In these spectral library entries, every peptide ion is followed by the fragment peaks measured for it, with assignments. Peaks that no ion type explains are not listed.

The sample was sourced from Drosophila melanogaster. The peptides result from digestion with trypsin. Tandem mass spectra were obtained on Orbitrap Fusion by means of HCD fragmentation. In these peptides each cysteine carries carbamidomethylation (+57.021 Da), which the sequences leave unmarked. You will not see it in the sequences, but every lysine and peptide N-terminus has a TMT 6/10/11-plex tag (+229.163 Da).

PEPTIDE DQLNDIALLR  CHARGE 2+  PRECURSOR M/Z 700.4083
112.087 → 5 (immonium R-NH3)
158.092 → 12 (y1-NH3)
175.119 → 74 (y1)
185.128 → 8 (internal IA)
199.180 → 7 (internal LL-CO)
227.175 → 4 (internal LL)
230.077 → 7 (internal ND)
230.170 → 39 (tag ion)
271.176 → 15 (y2-NH3)
288.203 → 7 (y2)
298.212 → 7 (internal IAL)
343.161 → 5 (internal LND)
345.197 → 30 (b1)
384.260 → 6 (y3-NH3)
445.261 → 8 (a2)
472.324 → 8 (y4)
473.255 → 23 (b2)
558.343 → 6 (a3)
585.408 → 55 (y5)
586.339 → 16 (b3)
691.894 → 7 (p-NH3^2)
797.449 → 4 (y7-NH3)
814.474 → 9 (y7)
815.409 → 100 (b5)
927.563 → 9 (y8)
928.493 → 26 (b6)
999.530 → 44 (b7)
1037.609 → 5 (y9-H2O)
1038.594 → 9 (y9-NH3)
1055.619 → 29 (y9)
1112.615 → 12 (b8)
1225.691 → 4 (b9)
Reliability: 99%

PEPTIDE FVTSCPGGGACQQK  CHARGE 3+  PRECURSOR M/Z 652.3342
133.043 → 68 (immonium C(cam))
155.081 → 16 (internal PG)
212.102 → 18 (internal PGG)
230.170 → 97 (tag ion)
269.124 → 31 (internal PGGG)
289.095 → 8 (internal CQ)
340.161 → 12 (internal PGGGA)
376.275 → 100 (y1)
377.239 → 37 (b1)
396.713 → 8 (y4^2)
448.313 → 11 (a2)
476.306 → 51 (b2)
487.307 → 22 (y2-NH3)
504.334 → 50 (y2)
559.345 → 11 (b3-H2O)
566.292 → 10 (y9^2)
577.354 → 35 (b3)
615.364 → 23 (y3-NH3)
632.392 → 27 (y3)
636.391 → 13 (a4)
646.377 → 38 (b4-H2O)
664.387 → 29 (b4)
792.422 → 37 (y4)
796.421 → 53 (a5)
806.409 → 18 (b5-H2O)
824.415 → 56 (b5)
863.460 → 10 (y5)
977.499 → 11 (y7)
1034.522 → 21 (y8)
1092.539 → 9 (b9)
Reliability: 99%

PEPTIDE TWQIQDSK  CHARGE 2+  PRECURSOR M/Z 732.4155
159.091 → 11 (immonium W)
230.170 → 100 (tag ion)
303.222 → 15 (a1)
315.145 → 10 (internal WQ)
331.217 → 47 (b1)
376.275 → 21 (y1)
428.228 → 2 (internal WQI)
463.308 → 76 (y2)
489.302 → 14 (a2)
499.286 → 4 (b2-H2O)
517.297 → 25 (b2)
578.334 → 21 (y3)
617.359 → 13 (a3)
627.345 → 3 (b3-H2O)
645.355 → 64 (b3)
688.381 → 3 (y4-H2O)
689.368 → 5 (y4-NH3)
706.393 → 35 (y4)
723.413 → 5 (p-H2O^2)
723.903 → 9 (p-NH3^2)
730.444 → 7 (a4)
758.438 → 22 (b4)
819.478 → 36 (y5)
858.504 → 3 (a5)
886.497 → 12 (b5)
929.532 → 5 (y6-H2O)
930.511 → 9 (y6-NH3)
947.535 → 15 (y6)
984.501 → 3 (b6-NH3)
1001.525 → 38 (b6)
1088.560 → 6 (b7)
1116.591 → 3 (y7-NH3)
1133.615 → 19 (y7)
Reliability: 99%

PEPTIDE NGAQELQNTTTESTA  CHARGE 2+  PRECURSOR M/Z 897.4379
161.092 → 7 (internal ST-CO)
171.076 → 7 (internal ST-H2O)
173.092 → 6 (y2-H2O)
185.092 → 18 (internal TT-H2O)
188.103 → 3 (internal NT-CO)
189.087 → 11 (internal ST)
191.102 → 6 (y2)
198.087 → 4 (internal NT-H2O)
203.102 → 8 (internal TT)
216.098 → 12 (internal NT)
230.170 → 9 (tag ion)
231.097 → 8 (internal TE)
242.149 → 5 (internal LQ)
243.108 → 9 (internal QN)
258.108 → 3 (internal QE)
300.119 → 5 (internal TES-H2O)
318.129 → 4 (internal TES)
344.213 → 6 (b1)
401.235 → 6 (b2)
444.277 → 5 (a3)
472.271 → 20 (b3)
572.336 → 4 (a4)
600.329 → 34 (b4)
701.377 → 15 (a5)
712.346 → 5 (b5-NH3)
729.372 → 100 (b5)
814.461 → 12 (a6)
842.456 → 61 (b6)
942.519 → 10 (a7)
970.515 → 46 (b7)
1067.531 → 3 (b8-NH3)
1084.558 → 22 (b8)
1185.601 → 6 (b9)
1286.653 → 4 (b10)
Reliability: 99%

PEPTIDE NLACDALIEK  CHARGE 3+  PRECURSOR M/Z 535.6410
230.170 → 100 (tag ion)
376.276 → 98 (y1)
457.298 → 27 (b2)
505.319 → 48 (y2)
618.401 → 25 (y3)
803.392 → 38 (b5)
874.427 → 18 (b6)
Reliability: 98%

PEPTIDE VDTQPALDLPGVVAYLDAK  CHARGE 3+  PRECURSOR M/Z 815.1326
136.075 → 60 (immonium Y)
230.170 → 68 (tag ion)
254.150 → 45 (internal PGV)
376.275 → 56 (y1)
397.207 → 48 (internal PALD)
444.265 → 19 (b2)
447.312 → 66 (y2)
545.312 → 17 (b3)
562.338 → 54 (y3)
673.371 → 100 (b4)
675.425 → 30 (y4)
838.487 → 22 (y5)
909.528 → 24 (y6)
1069.572 → 68 (b8)
1182.654 → 25 (b9)
Reliability: 98%